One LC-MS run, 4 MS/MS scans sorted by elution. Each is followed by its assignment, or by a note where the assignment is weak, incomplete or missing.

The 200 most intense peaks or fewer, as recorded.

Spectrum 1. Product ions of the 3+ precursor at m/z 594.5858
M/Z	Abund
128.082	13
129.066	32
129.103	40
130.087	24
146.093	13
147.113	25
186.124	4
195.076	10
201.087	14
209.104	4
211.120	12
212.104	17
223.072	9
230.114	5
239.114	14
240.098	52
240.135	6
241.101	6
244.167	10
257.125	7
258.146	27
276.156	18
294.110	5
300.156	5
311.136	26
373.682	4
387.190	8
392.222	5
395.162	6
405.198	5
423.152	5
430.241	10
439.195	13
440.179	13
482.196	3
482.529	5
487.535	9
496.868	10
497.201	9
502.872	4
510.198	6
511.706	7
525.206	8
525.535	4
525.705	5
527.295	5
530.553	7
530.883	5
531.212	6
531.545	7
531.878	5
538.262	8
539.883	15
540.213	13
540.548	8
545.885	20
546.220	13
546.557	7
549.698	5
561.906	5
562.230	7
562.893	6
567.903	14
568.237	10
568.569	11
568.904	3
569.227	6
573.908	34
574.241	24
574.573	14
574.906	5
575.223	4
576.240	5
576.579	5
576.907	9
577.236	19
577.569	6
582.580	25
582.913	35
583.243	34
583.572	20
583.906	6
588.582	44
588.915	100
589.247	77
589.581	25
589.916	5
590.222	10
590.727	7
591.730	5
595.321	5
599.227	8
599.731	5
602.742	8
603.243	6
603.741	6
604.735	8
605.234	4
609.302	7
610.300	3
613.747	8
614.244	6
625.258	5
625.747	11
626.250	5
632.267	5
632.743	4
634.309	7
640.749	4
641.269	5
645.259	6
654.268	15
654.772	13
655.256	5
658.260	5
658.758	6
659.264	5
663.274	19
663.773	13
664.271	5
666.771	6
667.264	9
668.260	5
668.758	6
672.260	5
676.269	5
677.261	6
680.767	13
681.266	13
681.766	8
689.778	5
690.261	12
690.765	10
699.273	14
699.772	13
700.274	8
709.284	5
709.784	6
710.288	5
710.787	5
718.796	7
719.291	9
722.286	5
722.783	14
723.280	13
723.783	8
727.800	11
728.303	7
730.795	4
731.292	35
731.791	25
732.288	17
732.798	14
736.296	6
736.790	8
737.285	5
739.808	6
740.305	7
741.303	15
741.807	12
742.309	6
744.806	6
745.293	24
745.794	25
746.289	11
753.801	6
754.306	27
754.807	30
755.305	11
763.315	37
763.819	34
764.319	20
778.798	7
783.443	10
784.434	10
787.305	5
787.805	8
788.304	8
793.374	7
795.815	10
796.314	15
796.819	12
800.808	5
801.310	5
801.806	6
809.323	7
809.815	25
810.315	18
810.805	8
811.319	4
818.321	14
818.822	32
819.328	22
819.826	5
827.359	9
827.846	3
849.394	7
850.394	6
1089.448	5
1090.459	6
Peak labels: no assignments
Best candidate: no peptide assigned

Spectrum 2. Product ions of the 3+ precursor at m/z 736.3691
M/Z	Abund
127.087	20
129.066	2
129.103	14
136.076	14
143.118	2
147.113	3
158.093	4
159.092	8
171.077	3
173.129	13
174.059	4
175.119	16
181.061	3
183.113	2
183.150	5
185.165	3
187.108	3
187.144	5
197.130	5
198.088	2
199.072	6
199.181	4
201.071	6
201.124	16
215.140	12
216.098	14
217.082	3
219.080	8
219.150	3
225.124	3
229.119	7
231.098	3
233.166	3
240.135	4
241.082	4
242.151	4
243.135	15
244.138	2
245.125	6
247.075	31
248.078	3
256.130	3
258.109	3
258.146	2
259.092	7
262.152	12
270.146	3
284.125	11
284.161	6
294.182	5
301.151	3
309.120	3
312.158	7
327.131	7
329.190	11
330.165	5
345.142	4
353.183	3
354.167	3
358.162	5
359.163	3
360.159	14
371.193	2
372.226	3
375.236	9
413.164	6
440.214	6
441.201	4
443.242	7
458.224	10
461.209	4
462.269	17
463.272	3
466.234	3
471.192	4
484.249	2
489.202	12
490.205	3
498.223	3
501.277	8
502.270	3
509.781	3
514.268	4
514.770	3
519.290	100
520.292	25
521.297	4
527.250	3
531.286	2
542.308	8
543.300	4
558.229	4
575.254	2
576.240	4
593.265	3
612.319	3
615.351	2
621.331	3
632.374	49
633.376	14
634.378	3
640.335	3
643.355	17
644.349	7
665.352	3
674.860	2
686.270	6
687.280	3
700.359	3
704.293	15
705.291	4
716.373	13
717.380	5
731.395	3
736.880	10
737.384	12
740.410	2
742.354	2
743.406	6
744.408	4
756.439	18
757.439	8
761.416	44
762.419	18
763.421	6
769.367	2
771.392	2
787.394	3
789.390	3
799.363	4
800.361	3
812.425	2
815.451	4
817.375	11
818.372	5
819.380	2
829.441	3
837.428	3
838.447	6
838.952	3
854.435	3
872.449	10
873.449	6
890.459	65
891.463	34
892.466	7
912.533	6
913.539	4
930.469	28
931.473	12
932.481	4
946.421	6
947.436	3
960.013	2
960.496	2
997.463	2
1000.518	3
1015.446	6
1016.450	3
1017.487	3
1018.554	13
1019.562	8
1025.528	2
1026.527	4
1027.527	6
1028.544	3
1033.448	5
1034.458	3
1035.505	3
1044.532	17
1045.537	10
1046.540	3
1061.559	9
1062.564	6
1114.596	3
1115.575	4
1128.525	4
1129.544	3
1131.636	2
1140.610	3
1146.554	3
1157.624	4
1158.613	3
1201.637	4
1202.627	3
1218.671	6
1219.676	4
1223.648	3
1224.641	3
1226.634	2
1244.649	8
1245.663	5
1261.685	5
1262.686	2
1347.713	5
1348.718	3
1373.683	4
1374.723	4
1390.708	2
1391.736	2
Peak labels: 175.119 is y1 | 262.152 is y2 | 375.236 is y3 | 462.269 is y4 | 519.290 is y5 | 632.374 is y6 | 761.416 is y7 | 890.459 is y8 | 1061.559 is y9 | 531.286 is y9^2 | 1261.685 is y11 | 1390.708 is y12 | 247.075 is b2 | 360.159 is b3 | 489.202 is b4 | 576.240 is b5 | 704.293 is b6 | 817.375 is b7 | 946.421 is b8 | 1033.448 is b9 | 158.093 is y1-17 | 245.125 is y2-17 | 501.277 is y5-18 | 615.351 is y6-17 | 743.406 is y7-18 | 872.449 is y8-18 | 1044.532 is y9-17 | 1157.624 is y10-17 | 1244.649 is y11-17 | 1373.683 is y12-17 | 471.192 is b4-18 | 558.229 is b5-18 | 799.363 is b7-18 | 1015.446 is b9-18 | 1128.525 is b10-18 | 219.080 is a2 | 461.209 is a4 | 173.129 is int SL-28 | 183.113 is int SL-18 | 198.088 is int SQ-18 | 199.072 is int ES-18 | 201.124 is int SL | 215.140 is int LE-28 | 216.098 is int SQ | 217.082 is int ES | 225.124 is int LE-18 | 229.119 is int DL | 231.098 is int EE-28 | 240.135 is int LGS-18 | 241.082 is int EE-18 | 242.151 is int QI | 243.135 is int LE | 258.146 is int LGS | 259.092 is int EE | 301.151 is int K(carb)E | 312.158 is int LES-18 | 327.131 is int ESQ-18 | 330.165 is int LES | 345.142 is int ESQ | 353.183 is int QIE-18 | 358.162 is int DLE | 371.193 is int QIE | 372.226 is int SLK(carb) | 458.224 is int LESQ | 244.138 is int LE M+1 | 248.078 is b2 M+1 | 359.163 is int DLE M+1 | 463.272 is y4 M+1 | 490.205 is b4 M+1 | 520.292 is y5 M+1 | 521.297 is y5 M+2 | 633.376 is y6 M+1 | 634.378 is y6 M+2 | 705.291 is b6 M+1 | 744.408 is y7-18 M+1 | 762.419 is y7 M+1 | 763.421 is y7 M+2 | 800.361 is b7-18 M+1 | 818.372 is b7 M+1 | 819.380 is b7 M+2 | 873.449 is y8-18 M+1 | 891.463 is y8 M+1 | 892.466 is y8 M+2 | 1016.450 is b9-18 M+1 | 1034.458 is b9 M+1 | 1045.537 is y9-17 M+1 | 1046.540 is y9-17 M+2 | 1062.564 is y9 M+1 | 1245.663 is y11-17 M+1 | 1262.686 is y11 M+1
Best candidate: MDLESQIESLK(carb)EELGSLSR - 0.90
Source protein: Phakinin (BFSP2, Q13515)
Organism: Homo sapiens

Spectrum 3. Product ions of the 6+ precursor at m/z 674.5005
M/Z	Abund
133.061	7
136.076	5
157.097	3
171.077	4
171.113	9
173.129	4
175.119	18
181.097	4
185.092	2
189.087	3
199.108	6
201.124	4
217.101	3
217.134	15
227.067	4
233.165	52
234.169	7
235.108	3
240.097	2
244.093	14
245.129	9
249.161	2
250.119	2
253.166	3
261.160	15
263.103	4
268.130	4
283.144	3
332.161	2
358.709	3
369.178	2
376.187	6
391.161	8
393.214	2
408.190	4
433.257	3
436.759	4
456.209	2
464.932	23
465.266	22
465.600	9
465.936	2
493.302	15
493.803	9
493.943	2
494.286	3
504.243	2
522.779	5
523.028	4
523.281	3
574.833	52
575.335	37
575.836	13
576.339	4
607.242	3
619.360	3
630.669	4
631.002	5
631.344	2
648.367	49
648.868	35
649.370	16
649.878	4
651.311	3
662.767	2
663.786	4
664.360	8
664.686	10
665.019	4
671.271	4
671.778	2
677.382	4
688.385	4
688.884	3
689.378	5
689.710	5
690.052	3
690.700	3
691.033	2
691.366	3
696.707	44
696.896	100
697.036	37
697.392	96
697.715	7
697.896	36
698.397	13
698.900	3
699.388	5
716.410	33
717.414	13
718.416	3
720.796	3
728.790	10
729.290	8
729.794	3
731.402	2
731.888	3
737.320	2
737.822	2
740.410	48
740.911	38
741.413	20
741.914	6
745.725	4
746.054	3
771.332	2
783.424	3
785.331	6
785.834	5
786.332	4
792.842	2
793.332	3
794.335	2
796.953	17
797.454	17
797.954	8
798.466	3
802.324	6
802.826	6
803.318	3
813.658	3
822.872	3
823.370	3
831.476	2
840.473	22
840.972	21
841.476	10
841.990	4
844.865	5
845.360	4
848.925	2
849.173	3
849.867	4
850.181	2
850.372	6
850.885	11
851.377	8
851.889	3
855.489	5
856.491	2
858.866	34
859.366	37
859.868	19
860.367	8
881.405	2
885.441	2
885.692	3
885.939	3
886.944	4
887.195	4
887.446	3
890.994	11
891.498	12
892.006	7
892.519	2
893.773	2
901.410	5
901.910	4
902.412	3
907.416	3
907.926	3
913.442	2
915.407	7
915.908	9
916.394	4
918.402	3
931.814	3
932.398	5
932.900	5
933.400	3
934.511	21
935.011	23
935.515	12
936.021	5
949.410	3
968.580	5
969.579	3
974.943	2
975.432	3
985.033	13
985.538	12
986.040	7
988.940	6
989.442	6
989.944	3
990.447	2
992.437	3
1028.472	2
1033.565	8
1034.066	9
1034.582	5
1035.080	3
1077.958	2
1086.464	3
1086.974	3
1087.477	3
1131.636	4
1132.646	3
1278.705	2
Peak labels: 175.119 is y1 | 619.360 is y5 | 716.410 is y6 | 358.709 is y6^2 | 436.759 is y7^2 | 493.302 is y8^2 | 574.833 is y9^2 | 648.367 is y10^2 | 696.896 is y11^2 | 464.932 is y11^3 | 740.410 is y12^2 | 493.943 is y12^3 | 796.953 is y13^2 | 840.473 is y14^2 | 890.994 is y15^2 | 934.511 is y16^2 | 985.033 is y17^2 | 1033.565 is y18^2 | 689.378 is y18^3 | 261.160 is b2 | 376.187 is b3 | 504.243 is b4 | 651.311 is b5 | 858.866 is b14^2 | 915.407 is b15^2 | 988.940 is b16^2 | 699.388 is y6-17 | 855.489 is y7-17 | 1131.636 is y9-17 | 1278.705 is y10-17 | 688.385 is y11-17^2 | 731.402 is y12-18^2 | 792.842 is b13-17^2 | 849.867 is b14-18^2 | 1028.472 is b17-18^2 | 233.165 is a2 | 157.097 is int SP-28 | 171.077 is int TS-18 | 171.113 is int PT-28 | 173.129 is int SL-28 | 181.097 is int PT-18 | 185.092 is int SP | 189.087 is int TS | 199.108 is int PT | 201.124 is int SL | 217.134 is int FP-28 | 235.108 is int SF | 244.093 is int DQ | 245.129 is int FP | 263.103 is int FD | 332.161 is int SPF | 391.161 is int FDQ | 408.190 is int PFY | 433.257 is int YLR | 677.382 is int PFYLR | 136.076 is imm(Y) | 234.169 is a2 M+1 | 465.266 is y11^3 M+1 | 465.600 is y11^3 M+2 | 465.936 is y11^3 M+3 | 493.803 is y8^2 M+1 | 575.335 is y9^2 M+1 | 575.836 is y9^2 M+2 | 576.339 is y9^2 M+3 | 648.868 is y10^2 M+1 | 649.370 is y10^2 M+2 | 688.884 is y11-17^2 M+1 | 689.710 is y18^3 M+1 | 697.392 is y11^2 M+1 | 697.896 is y11^2 M+2 | 698.397 is y11^2 M+3 | 717.414 is y6 M+1 | 718.416 is y6 M+2 | 740.911 is y12^2 M+1 | 741.413 is y12^2 M+2 | 741.914 is y12^2 M+3 | 797.454 is y13^2 M+1 | 797.954 is y13^2 M+2 | 840.972 is y14^2 M+1 | 841.476 is y14^2 M+2 | 850.372 is b14-18^2 M+1 | 856.491 is y7-17 M+1 | 859.366 is b14^2 M+1 | 859.868 is b14^2 M+2 | 860.367 is b14^2 M+3 | 891.498 is y15^2 M+1 | 892.006 is y15^2 M+2 | 915.908 is b15^2 M+1 | 935.011 is y16^2 M+1 | 935.515 is y16^2 M+2 | 936.021 is y16^2 M+3 | 985.538 is y17^2 M+1 | 986.040 is y17^2 M+2 | 989.442 is b16^2 M+1 | 989.944 is b16^2 M+2 | 990.447 is b16^2 M+3 | 1034.066 is y18^2 M+1 | 1132.646 is y9-17 M+1
Best candidate: LFDQFFGEHLLESDLFPTSTSLSPFYLRPPSFLR and a calcium ion in place of two protons (+37.947 Da), position not fixed by the fragments - 0.90
Source protein: Alpha-crystallin B chain (CRYAB, P02511)
Organism: Homo sapiens

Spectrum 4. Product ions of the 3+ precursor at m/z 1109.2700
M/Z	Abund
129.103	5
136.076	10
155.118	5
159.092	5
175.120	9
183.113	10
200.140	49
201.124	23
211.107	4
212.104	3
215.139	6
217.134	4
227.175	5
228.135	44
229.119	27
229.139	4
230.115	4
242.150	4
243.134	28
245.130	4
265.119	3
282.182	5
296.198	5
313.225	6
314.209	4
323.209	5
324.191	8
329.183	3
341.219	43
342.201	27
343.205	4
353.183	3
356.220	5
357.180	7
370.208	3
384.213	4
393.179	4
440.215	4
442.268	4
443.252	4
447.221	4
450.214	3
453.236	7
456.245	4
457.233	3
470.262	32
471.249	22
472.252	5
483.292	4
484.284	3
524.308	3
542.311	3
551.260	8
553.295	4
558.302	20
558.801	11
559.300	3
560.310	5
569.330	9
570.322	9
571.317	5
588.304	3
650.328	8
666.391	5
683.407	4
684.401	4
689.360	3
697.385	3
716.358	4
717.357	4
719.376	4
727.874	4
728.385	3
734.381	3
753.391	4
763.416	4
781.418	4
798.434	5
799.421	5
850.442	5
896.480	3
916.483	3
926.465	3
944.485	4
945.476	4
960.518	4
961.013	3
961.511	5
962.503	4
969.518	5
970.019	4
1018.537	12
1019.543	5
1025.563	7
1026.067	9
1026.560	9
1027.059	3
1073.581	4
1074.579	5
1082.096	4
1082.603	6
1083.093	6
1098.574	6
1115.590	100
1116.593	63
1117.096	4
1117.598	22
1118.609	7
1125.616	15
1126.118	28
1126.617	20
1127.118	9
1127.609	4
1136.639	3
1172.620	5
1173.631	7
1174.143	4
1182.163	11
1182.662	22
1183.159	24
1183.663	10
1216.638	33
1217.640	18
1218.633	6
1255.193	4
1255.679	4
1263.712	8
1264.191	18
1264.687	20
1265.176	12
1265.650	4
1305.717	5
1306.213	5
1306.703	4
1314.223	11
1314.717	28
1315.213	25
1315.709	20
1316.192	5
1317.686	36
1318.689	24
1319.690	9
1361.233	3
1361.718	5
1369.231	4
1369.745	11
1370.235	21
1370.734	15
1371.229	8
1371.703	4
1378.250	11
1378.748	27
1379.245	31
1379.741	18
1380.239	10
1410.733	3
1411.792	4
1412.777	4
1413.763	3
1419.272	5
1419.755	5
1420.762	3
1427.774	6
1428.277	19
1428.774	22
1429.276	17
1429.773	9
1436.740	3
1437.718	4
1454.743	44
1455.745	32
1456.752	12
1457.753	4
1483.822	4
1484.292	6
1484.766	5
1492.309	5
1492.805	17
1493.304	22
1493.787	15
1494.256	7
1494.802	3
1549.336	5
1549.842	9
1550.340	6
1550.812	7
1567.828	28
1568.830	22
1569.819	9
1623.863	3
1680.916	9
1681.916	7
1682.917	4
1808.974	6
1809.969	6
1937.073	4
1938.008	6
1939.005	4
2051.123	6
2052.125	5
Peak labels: 175.120 is y1 | 450.214 is y4 | 551.260 is y5 | 650.328 is y6 | 763.416 is y7 | 850.442 is y8 | 1018.537 is y10 | 1115.590 is y11 | 558.302 is y11^2 | 1216.638 is y12 | 1317.686 is y13 | 1454.743 is y14 | 727.874 is y14^2 | 1567.828 is y15 | 1680.916 is y16 | 1808.974 is y17 | 1938.008 is y18 | 969.518 is y18^2 | 2051.123 is y19 | 1082.603 is y20^2 | 1126.118 is y21^2 | 1182.662 is y22^2 | 1264.191 is y23^2 | 1314.717 is y24^2 | 1378.748 is y25^2 | 1428.277 is y26^2 | 1492.805 is y27^2 | 1549.336 is y28^2 | 228.135 is b2 | 341.219 is b3 | 470.262 is b4 | 569.330 is b5 | 697.385 is b6 | 798.434 is b7 | 961.511 is b8 | 1074.579 is b9 | 1098.574 is y11-17 | 1436.740 is y14-18 | 1437.718 is y14-17 | 719.376 is y14-17^2 | 1550.812 is y15-17 | 896.480 is y17-17^2 | 960.518 is y18-18^2 | 1073.581 is y20-18^2 | 1173.631 is y22-18^2 | 1255.193 is y23-18^2 | 1305.717 is y24-18^2 | 1369.745 is y25-18^2 | 1370.235 is y25-17^2 | 1419.272 is y26-18^2 | 1419.755 is y26-17^2 | 1484.292 is y27-17^2 | 211.107 is b2-17 | 323.209 is b3-18 | 324.191 is b3-17 | 453.236 is b4-17 | 781.418 is b7-17 | 944.485 is b8-17 | 200.140 is a2 | 313.225 is a3 | 442.268 is a4 | 183.113 is int IS-18 | 201.124 is int IS | 212.104 is int QT-18 | 215.139 is int LE-28 | 227.175 is int LL | 229.119 is int EV | 230.115 is int QT | 242.150 is int QI | 243.134 is int LE | 265.119 is int TY | 296.198 is int ISI-18 | 314.209 is int ISI | 329.183 is int VQT | 342.201 is int LEV | 353.183 is int PPAS | 356.220 is int LLE | 357.180 is int EVQ | 393.179 is int QTY | 443.252 is int SILQ(deam) | 136.076 is imm(Y) | 229.139 is b2 M+1 | 343.205 is int LEV M+1 | 558.801 is y11^2 M+1 | 559.300 is y11^2 M+2 | 961.013 is y18-18^2 M+1 | 970.019 is y18^2 M+1 | 1019.543 is y10 M+1 | 1116.593 is y11 M+1 | 1117.598 is y11 M+2 | 1118.609 is y11 M+3 | 1126.617 is y21^2 M+1 | 1127.118 is y21^2 M+2 | 1174.143 is y22-18^2 M+1 | 1183.159 is y22^2 M+1 | 1183.663 is y22^2 M+2 | 1217.640 is y12 M+1 | 1218.633 is y12 M+2 | 1264.687 is y23^2 M+1 | 1306.213 is y24-18^2 M+1 | 1306.703 is y24-18^2 M+2 | 1315.213 is y24^2 M+1 | 1315.709 is y24^2 M+2 | 1318.689 is y13 M+1 | 1319.690 is y13 M+2 | 1370.734 is y25-17^2 M+1 | 1371.229 is y25-17^2 M+2 | 1379.245 is y25^2 M+1 | 1379.741 is y25^2 M+2 | 1380.239 is y25^2 M+3 | 1428.774 is y26^2 M+1 | 1429.276 is y26^2 M+2 | 1429.773 is y26^2 M+3 | 1455.745 is y14 M+1 | 1456.752 is y14 M+2 | 1457.753 is y14 M+3 | 1493.304 is y27^2 M+1 | 1549.842 is y28^2 M+1 | 1550.340 is y28^2 M+2 | 1568.830 is y15 M+1 | 1681.916 is y16 M+1 | 1682.917 is y16 M+2 | 1809.969 is y17 M+1 | 1939.005 is y18 M+1 | 2052.125 is y19 M+1
Best candidate: NLLEVQTYISILQ(deam)QIIHTTPPASIVTSGMR isolated at M+1 - 0.90
Source protein: Filensin (BFSP1, Q12934)
Organism: Homo sapiens

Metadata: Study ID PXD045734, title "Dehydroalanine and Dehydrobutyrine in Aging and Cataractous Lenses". Sample source (organism): Homo sapiens. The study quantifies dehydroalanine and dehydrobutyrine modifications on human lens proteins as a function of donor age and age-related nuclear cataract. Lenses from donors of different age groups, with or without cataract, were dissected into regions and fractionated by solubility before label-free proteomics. Lens regions homogenized and split into water-soluble, urea-soluble and urea-insoluble fractions; reduced, alkylated, trypsin-digested, STAGE-tip cleaned; nanoLC C18 90-min gradient, Q Exactive Plus, data-dependent HCD MS/MS. Protease: trypsin. Peptides were fragmented with HCD.